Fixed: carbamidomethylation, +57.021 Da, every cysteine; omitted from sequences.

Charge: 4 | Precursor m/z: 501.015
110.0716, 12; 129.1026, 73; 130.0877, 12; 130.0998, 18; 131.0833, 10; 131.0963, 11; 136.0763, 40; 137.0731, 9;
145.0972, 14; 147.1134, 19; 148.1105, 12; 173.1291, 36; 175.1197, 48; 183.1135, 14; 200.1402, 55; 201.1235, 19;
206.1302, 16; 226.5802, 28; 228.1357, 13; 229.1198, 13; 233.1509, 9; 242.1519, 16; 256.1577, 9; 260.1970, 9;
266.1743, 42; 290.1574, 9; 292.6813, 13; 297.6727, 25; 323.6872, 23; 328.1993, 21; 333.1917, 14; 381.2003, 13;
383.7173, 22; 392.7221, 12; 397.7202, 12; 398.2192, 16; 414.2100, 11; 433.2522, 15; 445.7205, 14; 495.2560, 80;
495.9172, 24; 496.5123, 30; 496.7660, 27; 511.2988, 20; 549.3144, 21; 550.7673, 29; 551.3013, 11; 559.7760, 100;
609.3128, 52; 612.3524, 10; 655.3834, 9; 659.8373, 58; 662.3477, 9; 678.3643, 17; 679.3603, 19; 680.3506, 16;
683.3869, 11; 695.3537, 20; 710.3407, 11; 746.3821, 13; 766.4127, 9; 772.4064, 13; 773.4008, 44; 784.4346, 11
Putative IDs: {"RKPETATVEVEDDSIRR": "99%"}
Molecular formula: C82H141N27O31; Intensity explained: 53%; Cleavages seen: 11 of 16
Ions assigned:
int. TV-CO	173.1291
y1	175.1197
int. TV-H2O	183.1135
int. TV	201.1235
int. VE	229.1198
b4^2	256.1577
y4^2	266.1743
b5-H2O^2	297.6727
y5^2	323.6872
b6-H2O^2	333.1917
y6^2	381.2003
b7-H2O^2	383.7173
b7^2	392.7221
b8-H2O^2	433.2522
y7^2	445.7205
y8^2	495.2560
prec-H2O^4	496.5123
prec-NH3^4	496.7660
b4	511.2988
y9-H2O^2	550.7673
y9^2	559.7760
y10^2	609.3128
b5	612.3524
y11^2	659.8373
b6	683.3869
y12^2	695.3537
b7	784.4346

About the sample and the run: The biological source of the sample is Arabidopsis thaliana. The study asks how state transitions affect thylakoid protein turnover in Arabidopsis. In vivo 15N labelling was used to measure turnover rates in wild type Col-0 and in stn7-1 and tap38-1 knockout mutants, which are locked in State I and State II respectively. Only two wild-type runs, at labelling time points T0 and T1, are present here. Conditions of this sample: strain: Col-0; genotype: wild type; treatment: 15N metabolic labelling. The protease here was trypsin. Instrument: Orbitrap Exploris 240; fragmentation: HCD.